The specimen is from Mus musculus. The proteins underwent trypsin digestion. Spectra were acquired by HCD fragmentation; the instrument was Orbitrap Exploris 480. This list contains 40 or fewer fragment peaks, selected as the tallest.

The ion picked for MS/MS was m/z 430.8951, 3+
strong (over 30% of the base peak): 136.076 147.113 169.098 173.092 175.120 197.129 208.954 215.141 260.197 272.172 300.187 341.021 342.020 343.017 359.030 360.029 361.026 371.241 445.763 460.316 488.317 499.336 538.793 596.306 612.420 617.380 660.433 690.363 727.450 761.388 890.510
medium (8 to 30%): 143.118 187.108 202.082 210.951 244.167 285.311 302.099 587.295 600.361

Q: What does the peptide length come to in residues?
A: The peptide is 11 residues long.

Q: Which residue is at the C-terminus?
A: R = arginine.

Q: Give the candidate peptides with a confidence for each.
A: VDGEYDLKVPR
Est. probability: 0.99
Runners-up: n/a

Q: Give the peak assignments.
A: imm Y 136.08; y1 175.12; a2 187.11; int VP 197.13; y2 272.17; int DGE 302.10; y3 371.24; y7(2+) 445.76; y4 499.34; y9(2+) 538.79; y10-H2O(2+) 587.30; y10(2+) 596.31; y5 612.42; y6 727.45; y7 890.51